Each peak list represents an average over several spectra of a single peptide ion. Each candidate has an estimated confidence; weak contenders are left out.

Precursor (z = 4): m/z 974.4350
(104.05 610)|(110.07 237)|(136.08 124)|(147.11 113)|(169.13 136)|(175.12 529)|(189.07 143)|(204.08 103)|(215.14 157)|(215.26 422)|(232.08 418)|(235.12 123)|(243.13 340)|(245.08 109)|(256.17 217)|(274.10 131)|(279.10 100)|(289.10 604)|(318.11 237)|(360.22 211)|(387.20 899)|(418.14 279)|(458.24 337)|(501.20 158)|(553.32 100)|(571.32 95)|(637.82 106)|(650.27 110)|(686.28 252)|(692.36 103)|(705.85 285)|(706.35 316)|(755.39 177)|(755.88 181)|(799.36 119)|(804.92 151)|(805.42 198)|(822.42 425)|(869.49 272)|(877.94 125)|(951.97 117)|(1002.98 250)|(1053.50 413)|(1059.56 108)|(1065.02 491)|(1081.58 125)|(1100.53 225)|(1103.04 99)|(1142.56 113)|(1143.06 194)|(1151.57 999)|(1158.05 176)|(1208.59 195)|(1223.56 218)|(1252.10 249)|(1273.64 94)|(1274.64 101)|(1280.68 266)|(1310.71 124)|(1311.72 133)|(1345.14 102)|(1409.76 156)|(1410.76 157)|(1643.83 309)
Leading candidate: LEYDEPGSSGDAN[+0.9840]IMDAPEMQPHEGAAGTLEQHLQR (confidence 0.90)
Elemental formula: C162H248N46O62S2
From protein: Uncharacterized protein YhfK (yhfK, P45537)
Location: 630-665
Organism: Escherichia coli
Peaks accounted for:
(104.05 610) = imm(M)|(110.07 237) = imm(H)|(136.08 124) = imm(Y)|(147.11 113) = ?|(169.13 136) = ?|(175.12 529) = y1|(189.07 143) = ?|(204.08 103) = ?|(215.14 157) = a2|(215.26 422) = ?|(232.08 418) = ?|(235.12 123) = ?|(243.13 340) = b2|(245.08 109) = ?|(256.17 217) = ?|(274.10 131) = ?|(279.10 100) = ?|(289.10 604) = ?|(318.11 237) = internal MDA|(360.22 211) = ?|(387.20 899) = ?|(418.14 279) = ?|(458.24 337) = ?|(501.20 158) = internal PGSSGD|(553.32 100) = y4|(571.32 95) = ?|(637.82 106) = ?|(650.27 110) = b5|(686.28 252) = ?|(692.36 103) = ?|(705.85 285) = ?|(706.35 316) = ?|(755.39 177) = ?|(755.88 181) = ?|(799.36 119) = ?|(804.92 151) = ?|(805.42 198) = ?|(822.42 425) = y15++|(869.49 272) = ?|(877.94 125) = y16-NH3++|(951.97 117) = y17++|(1002.98 250) = ?|(1053.50 413) = ?|(1059.56 108) = ?|(1065.02 491) = y19++|(1081.58 125) = y9|(1100.53 225) = y20++|(1103.04 99) = ?|(1142.56 113) = ?|(1143.06 194) = ?|(1151.57 999) = ?|(1158.05 176) = y21++|(1208.59 195) = ?|(1223.56 218) = y22++|(1252.10 249) = ?|(1273.64 94) = ?|(1274.64 101) = ?|(1280.68 266) = y12|(1310.71 124) = ?|(1311.72 133) = ?|(1345.14 102) = ?|(1409.76 156) = ?|(1410.76 157) = ?|(1643.83 309) = y15

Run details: The specimen is from Escherichia coli. Fragmentation by HCD.